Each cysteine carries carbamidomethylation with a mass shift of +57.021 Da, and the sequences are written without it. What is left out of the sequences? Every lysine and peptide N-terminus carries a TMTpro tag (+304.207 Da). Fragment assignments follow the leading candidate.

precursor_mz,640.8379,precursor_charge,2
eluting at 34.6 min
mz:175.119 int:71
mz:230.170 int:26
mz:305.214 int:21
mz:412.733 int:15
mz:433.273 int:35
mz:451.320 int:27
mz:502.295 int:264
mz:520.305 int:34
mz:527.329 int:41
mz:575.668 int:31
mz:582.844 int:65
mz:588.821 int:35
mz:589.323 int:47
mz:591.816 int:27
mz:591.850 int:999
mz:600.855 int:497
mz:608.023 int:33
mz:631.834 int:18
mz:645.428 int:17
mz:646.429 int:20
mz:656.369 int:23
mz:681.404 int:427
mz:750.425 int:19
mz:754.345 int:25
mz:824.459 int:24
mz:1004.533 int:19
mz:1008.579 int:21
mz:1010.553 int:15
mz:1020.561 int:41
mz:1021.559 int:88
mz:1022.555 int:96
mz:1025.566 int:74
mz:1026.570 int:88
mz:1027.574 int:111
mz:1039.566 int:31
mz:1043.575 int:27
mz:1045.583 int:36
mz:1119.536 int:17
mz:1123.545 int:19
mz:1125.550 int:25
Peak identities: 175.119 = y1, 527.329 = y5, 681.404 = y7, 433.273 = b1, 754.345 = b4, 750.425 = y8-H3PO4, 502.295 = b2-H3PO4, 656.369 = b4-H3PO4, 824.459 = b6-H3PO4, 1008.579 = b8-H3PO4, 591.850 = p-H3PO4²⁺, 631.834 = p-H2O²⁺, 305.214 = tag ion
Interpretation: QS[Phospho]PGPALAR (confident)
Modified residues: phosphorylation on S2; Theoretical neutral mass: 1279.6610 Da; Source protein: Forkhead box protein K1 (FOXK1, P85037); Stretches of unproven order: P3-G4, P5-A8

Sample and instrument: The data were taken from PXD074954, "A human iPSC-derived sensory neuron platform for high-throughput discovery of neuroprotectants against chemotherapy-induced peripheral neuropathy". Sample from Homo sapiens. Proteolysis: trypsin. Instrument: Orbitrap Ascend; fragmentation: HCD.